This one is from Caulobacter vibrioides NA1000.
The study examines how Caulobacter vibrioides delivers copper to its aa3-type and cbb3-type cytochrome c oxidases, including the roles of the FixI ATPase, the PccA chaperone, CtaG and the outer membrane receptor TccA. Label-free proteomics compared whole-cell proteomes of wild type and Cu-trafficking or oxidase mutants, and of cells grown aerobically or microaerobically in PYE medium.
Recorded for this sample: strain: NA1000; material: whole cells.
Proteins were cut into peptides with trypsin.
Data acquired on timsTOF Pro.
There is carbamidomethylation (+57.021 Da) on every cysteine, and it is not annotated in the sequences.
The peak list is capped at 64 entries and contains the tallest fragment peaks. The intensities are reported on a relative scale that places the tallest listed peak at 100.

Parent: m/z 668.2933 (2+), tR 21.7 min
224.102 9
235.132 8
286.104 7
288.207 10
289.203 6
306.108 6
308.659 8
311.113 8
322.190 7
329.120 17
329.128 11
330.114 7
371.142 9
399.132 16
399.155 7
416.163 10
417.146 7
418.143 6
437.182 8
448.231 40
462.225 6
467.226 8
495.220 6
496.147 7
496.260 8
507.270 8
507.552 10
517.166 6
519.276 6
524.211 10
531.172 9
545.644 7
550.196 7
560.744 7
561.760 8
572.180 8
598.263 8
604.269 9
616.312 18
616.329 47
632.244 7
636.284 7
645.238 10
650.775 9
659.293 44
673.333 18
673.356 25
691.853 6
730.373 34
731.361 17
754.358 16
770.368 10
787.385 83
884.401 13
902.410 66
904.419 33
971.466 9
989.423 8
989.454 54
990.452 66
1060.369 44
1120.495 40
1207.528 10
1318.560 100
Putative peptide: QSMSN(+0.98)GGGPACLR (near certain, 99%)
Elemental formula: C51H86N18O20S2 | Monoisotopic mass: 1334.5707 Da | Error: +1.0 ppm | Cleavages seen: 11 of 12 | Measured neutral mass: 1334.572 Da | Residues whose order the peaks leave open: L12-R13
Annotated peaks:
288.207	y2
448.231	y3
519.276	y4
616.329	y5
673.356	y6
730.373	y7
787.385	y8
902.410	y9
989.454	y10
495.220	y10++
1120.495	y11
560.744	y11++
1207.528	y12
604.269	y12++
770.368	y8-NH3
329.128	b3-H2O
330.114	b3-NH3
416.163	b4-H2O
417.146	b4-NH3
645.238	b7-H2O
659.293	prec-H2O++
990.452	y10 isotope